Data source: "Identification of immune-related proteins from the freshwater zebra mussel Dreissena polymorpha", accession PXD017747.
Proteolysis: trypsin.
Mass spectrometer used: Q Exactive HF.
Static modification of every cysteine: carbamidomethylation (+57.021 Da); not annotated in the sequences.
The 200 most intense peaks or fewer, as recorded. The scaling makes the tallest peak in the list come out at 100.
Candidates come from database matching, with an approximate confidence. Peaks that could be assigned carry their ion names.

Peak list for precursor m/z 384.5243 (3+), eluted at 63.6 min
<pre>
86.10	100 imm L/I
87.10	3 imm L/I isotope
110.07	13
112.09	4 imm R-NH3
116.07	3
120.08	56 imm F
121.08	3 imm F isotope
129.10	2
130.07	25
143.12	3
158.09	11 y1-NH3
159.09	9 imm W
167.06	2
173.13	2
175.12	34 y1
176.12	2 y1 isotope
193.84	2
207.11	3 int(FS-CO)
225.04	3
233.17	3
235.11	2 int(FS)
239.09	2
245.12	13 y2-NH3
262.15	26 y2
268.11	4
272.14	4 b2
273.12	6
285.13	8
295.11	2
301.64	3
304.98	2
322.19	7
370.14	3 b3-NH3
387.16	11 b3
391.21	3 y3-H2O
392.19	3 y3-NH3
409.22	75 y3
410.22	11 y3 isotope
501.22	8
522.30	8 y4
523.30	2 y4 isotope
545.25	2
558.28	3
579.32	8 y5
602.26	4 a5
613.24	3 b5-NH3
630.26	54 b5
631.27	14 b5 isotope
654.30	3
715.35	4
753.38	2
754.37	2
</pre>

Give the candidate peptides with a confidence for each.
{"N(+0.98)RDWGIFSR": "near certain"}

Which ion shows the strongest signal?
m/z 86.10 is labelled imm L/I, which refers to the immonium ion of leucine or isoleucine.

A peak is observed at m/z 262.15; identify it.
m/z 262.15 is assigned as y2, that is, the last 2 residues (SR), charge 1+.